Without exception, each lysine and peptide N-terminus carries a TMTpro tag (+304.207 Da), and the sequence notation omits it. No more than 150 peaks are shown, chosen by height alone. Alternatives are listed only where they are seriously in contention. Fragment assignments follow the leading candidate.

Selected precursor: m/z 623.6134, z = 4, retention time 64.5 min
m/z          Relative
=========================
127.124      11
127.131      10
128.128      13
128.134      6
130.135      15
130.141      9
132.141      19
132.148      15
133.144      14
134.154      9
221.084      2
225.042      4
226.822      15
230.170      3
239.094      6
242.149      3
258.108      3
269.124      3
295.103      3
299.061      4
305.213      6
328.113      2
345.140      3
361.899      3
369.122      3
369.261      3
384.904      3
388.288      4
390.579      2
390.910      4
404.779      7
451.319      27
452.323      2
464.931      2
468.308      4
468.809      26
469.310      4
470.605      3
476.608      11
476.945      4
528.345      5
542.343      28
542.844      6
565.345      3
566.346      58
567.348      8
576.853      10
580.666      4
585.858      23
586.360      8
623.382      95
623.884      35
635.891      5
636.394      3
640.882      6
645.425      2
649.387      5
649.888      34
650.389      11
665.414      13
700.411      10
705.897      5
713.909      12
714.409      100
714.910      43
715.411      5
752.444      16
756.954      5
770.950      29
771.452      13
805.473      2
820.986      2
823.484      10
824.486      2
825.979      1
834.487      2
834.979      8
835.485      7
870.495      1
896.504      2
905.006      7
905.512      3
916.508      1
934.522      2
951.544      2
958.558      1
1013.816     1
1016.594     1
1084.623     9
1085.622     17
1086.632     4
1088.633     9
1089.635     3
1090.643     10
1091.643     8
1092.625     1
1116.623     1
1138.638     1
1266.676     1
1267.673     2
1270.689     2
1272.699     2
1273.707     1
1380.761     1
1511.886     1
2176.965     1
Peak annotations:
m/z 127.124: reporter
m/z 127.131: reporter
m/z 128.128: reporter
m/z 128.134: reporter
m/z 130.135: reporter
m/z 130.141: reporter
m/z 132.141: reporter
m/z 132.148: reporter
m/z 133.144: reporter
m/z 134.154: reporter
m/z 242.149: internal-LQ
m/z 258.108: internal-QE
m/z 305.213: whole tag
m/z 345.140: internal-SQE
m/z 369.261: b1^2
m/z 404.779: b2^2
m/z 451.319: y1
m/z 452.323: y1 iso1
m/z 468.809: b3^2
m/z 469.310: b3^2 iso1
m/z 542.343: b4^2
m/z 542.844: b4^2 iso1
m/z 566.346: y2
m/z 567.348: y2 iso1
m/z 576.853: b5-18^2
m/z 585.858: b5^2
m/z 586.360: b5^2 iso1
m/z 640.882: b6-18^2
m/z 649.888: b6^2
m/z 650.389: b6^2 iso1
m/z 665.414: y3
m/z 705.897: b7-17^2
m/z 714.409: b7^2
m/z 714.910: b7^2 iso1
m/z 715.411: b7^2 iso2
m/z 752.444: y4
m/z 770.950: b8^2
m/z 771.452: b8^2 iso1
m/z 805.473: y5-18
m/z 823.484: y5
m/z 824.486: y5 iso1
m/z 825.979: b9-18^2
m/z 834.979: b9^2
m/z 835.485: b9^2 iso1
m/z 870.495: b10^2
m/z 905.006: b11-18^2
m/z 905.512: b11-18^2 iso1
m/z 934.522: y6-17
m/z 951.544: y6
Rank 1: KAQFSQELQASVDK (0.99)
Mods: only the fixed ones
Chemical formula: C92[13C]21H186N22[15N]6O33
Calculated mass: 2490.4264 Da
Explained intensity: 65%
Backbone bonds with an ion: 13 of 13
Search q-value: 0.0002
From protein: Uncharacterized protein (Bd0746, Q6MPU5)
Species: Bdellovibrio bacteriovorus
Precursor neutral mass: 2490.424 Da
Order not shown by the fragments: none

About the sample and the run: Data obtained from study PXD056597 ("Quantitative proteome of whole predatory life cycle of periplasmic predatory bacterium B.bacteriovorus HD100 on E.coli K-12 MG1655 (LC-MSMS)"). The sample is from Bdellovibrio bacteriovorus HD100. The sample: strain: HD100 and K-12 MG1655; material: cell pellet; genotype: wild type; medium: Ca/HEPES buffer. For digestion, trypsin was used. The instrument was Orbitrap Fusion Lumos.